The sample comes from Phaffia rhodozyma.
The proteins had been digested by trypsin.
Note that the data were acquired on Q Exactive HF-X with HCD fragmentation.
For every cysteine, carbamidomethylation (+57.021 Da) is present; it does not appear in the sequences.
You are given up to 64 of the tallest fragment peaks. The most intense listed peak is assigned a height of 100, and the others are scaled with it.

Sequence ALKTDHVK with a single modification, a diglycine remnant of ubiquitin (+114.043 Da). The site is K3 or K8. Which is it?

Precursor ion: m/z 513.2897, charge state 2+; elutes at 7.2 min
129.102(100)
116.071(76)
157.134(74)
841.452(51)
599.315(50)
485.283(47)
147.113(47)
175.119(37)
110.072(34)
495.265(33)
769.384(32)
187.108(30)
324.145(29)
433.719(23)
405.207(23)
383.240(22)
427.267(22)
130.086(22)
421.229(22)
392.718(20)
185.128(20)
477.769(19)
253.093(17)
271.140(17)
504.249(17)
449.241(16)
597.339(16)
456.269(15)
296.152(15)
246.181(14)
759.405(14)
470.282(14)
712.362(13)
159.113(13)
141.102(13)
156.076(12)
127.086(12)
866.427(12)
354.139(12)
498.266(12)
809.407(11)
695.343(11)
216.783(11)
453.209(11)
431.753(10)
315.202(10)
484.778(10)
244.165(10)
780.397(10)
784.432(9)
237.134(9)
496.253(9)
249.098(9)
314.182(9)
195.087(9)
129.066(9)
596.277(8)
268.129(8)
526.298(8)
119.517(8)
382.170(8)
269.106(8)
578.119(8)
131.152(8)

The site of modification is K3; the peptide is ALK[GG]TDHVK. K3 accounts for y1 at 147.113, y3 at 383.240 and y5 at 599.315, which K8 cannot do.

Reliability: confident, 99%
Annotated peaks:
- 129.10: y1-H2O
- 157.13: a2
- 841.45: y6
- 599.32: y5
- 147.11: y1
- 110.07: imm H
- 383.24: y3
- 427.27: b3
- 130.09: y1-NH3
- 421.23: y6^2
- 185.13: b2
- 477.77: y7^2
- 246.18: y2
- 354.14: int(TDH)
- 498.27: y4
- 453.21: int(TDHV)
- 780.40: b6
- 596.28: int(K[GG]TDH)